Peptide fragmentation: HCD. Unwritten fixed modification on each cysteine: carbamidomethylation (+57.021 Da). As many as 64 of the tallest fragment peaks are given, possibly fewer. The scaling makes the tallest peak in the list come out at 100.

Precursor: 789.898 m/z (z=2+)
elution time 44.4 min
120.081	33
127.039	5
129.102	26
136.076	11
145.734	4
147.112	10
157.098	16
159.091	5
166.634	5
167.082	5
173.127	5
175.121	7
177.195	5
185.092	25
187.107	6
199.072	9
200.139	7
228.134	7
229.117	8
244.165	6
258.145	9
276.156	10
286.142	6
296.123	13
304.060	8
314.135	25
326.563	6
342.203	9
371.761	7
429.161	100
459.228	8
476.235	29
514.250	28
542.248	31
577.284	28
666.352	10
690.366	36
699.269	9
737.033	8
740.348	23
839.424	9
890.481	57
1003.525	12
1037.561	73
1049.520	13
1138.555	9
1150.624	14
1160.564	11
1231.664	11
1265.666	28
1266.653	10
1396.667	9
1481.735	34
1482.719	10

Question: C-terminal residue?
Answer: The residue is lysine (K).

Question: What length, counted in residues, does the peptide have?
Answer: 14 residues long.

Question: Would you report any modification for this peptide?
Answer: The answer is no.

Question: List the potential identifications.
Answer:
1) PSEDIFTVLTAEEK (99%)

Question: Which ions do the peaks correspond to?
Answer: imm F (120.081); y1-H2O (129.102); y1 (147.112); a2 (157.098); b2-H2O (167.082); b2 (185.092); internal DI (229.117); y2-H2O (258.145); y2 (276.156); a3 (286.142); b3-H2O (296.123); b3 (314.135); b4 (429.161); y4 (476.235); a5 (514.250); b5 (542.248); y5 (577.284); y6 (690.366); y8 (890.481); y9 (1037.561); y10 (1150.624); y11 (1265.666); y13 (1481.735)